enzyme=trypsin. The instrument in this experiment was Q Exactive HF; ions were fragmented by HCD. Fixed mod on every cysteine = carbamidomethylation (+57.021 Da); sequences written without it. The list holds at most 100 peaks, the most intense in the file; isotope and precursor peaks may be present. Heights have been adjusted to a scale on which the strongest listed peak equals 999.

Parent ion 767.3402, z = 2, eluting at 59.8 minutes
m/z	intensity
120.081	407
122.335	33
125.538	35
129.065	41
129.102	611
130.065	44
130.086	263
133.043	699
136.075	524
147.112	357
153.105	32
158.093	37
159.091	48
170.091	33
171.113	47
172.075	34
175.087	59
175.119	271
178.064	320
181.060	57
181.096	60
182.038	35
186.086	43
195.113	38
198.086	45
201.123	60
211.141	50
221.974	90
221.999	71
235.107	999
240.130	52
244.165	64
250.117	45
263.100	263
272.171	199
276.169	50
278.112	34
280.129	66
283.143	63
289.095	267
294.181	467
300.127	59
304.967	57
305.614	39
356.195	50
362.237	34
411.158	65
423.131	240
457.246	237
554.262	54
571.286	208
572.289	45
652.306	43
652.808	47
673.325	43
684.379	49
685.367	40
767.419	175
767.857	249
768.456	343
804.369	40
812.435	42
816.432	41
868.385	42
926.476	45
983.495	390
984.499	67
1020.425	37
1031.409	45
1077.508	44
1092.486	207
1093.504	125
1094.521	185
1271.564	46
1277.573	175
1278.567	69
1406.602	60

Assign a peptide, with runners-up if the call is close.
DFCQGNQLNYFK
Est. probability: 99%

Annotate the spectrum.
120.081 → immonium F
129.102 → y1-H2O
130.086 → y1-NH3
133.043 → immonium C(cam)
136.075 → immonium Y
147.112 → y1
158.093 → internal-QG-CO
186.086 → internal-QG
235.107 → a2
250.117 → internal-NY-CO
263.100 → b2
276.169 → y2-H2O
278.112 → internal-NY
289.095 → internal-CQ
294.181 → y2
300.127 → internal-QGN
356.195 → internal-NQL
423.131 → b3
457.246 → y3
554.262 → y4-NH3
571.286 → y4
572.289 → y4 isotope
684.379 → y5
812.435 → y6
926.476 → y7
983.495 → y8
984.499 → y8 isotope
1094.521 → y9-NH3
1271.564 → y10

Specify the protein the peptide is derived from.
Endoribonuclease Dicer (Dicer1, Q8R418), residues 1195 to 1206.

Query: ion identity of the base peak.
m/z 235.107, ion a2, the first 2 residues (DF), charge 1+, minus CO.

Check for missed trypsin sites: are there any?
No missed sites.